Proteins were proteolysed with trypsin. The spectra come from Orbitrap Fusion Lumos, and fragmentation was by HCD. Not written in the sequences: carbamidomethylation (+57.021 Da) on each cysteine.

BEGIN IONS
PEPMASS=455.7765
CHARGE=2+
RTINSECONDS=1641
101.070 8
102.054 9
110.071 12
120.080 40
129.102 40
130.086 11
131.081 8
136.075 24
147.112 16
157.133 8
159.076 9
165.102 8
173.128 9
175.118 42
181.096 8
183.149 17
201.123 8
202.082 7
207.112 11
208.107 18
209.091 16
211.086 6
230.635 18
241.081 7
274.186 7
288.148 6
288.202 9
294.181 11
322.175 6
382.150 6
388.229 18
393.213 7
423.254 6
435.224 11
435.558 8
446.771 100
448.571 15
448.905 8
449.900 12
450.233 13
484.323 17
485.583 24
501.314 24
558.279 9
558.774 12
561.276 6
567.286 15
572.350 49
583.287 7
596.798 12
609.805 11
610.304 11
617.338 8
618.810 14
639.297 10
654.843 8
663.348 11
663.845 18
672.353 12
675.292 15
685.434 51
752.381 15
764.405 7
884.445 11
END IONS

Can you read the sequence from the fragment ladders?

The uncharged mass of the precursor at m/z 455.7765 (2+) is 909.538 Da.

y ions: C-terminus first, starting mass water plus a proton (19.018):
y1 175.118: +156.100 = R
y2 274.186: +99.068 = V
y3 388.229: +114.043 = N
y4 501.314: +113.085 = L/I
y5 572.350: +71.036 = A
y6 685.434: +113.084 = L/I
From the last y ion to the whole peptide (MH+): 225.11 = a gap (could be P + Q, in either order)

Together the steps give <gap 225.11>LALNVR, with each open stretch written as its mass. Each L may be isoleucine.

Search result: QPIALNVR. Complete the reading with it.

Gap 225.11 -> QP (225.111)
The whole peptide comes to 909.540 Da, against 909.538 measured.

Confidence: near certain
Assigned peaks: 101.070 [a1], 175.118 [y1], 208.107 [b2-H2O], 209.091 [b2-NH3], 274.186 [y2], 322.175 [b3-NH3], 388.229 [y3], 393.213 [b4-NH3], 446.771 [parent-H2O 2+], 501.314 [y4], 572.350 [y5], 685.434 [y6]